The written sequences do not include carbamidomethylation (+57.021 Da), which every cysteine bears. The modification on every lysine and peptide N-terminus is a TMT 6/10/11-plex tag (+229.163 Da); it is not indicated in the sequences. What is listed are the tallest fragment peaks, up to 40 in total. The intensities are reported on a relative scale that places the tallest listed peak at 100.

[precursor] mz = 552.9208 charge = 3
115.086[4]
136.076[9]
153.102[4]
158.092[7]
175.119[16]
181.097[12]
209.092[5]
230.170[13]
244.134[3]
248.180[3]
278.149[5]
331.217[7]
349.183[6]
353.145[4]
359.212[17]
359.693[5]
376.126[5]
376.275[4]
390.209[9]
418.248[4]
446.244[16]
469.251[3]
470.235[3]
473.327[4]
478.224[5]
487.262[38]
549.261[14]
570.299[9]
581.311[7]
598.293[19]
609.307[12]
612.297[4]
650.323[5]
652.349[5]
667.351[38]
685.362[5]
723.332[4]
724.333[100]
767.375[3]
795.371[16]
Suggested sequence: ESYDAPPT(+79.97)PSGAR
Estimated confidence: 0.99
Chemical formula: C65[13C]4H107N17[15N]O27P
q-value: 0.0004
From protein: ATPase WRNIP1 (WRNIP1, Q96S55)
Protein's organism: Homo sapiens
Measured neutral mass: 1655.741 Da
Residues the ladder does not order: P6-T8, S10-A12
Peaks accounted for:
175.119,y1
390.209,y4
487.262,y5
244.134,y5(2+)
359.212,b1
446.244,b2
609.307,b3
724.333,b4
795.371,b5
158.092,y1-17
469.251,y5-18
470.235,y5-17
570.299,y6-98
667.351,y7-98
331.217,a1
418.248,a2
581.311,a3
767.375,a5
376.126,internal-PPT(+79.97)
136.076,immonium Y
230.170,whole tag

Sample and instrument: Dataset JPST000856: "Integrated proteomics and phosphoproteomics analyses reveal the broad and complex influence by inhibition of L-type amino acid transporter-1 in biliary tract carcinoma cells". The sample was prepared from Homo sapiens. Sample details: strain: KKU-100; material: biliary tract cancer cells; extract: IMAC phosphopeptide enrichment. Proteins were proteolysed with trypsin. Instrument for these spectra: Q Exactive.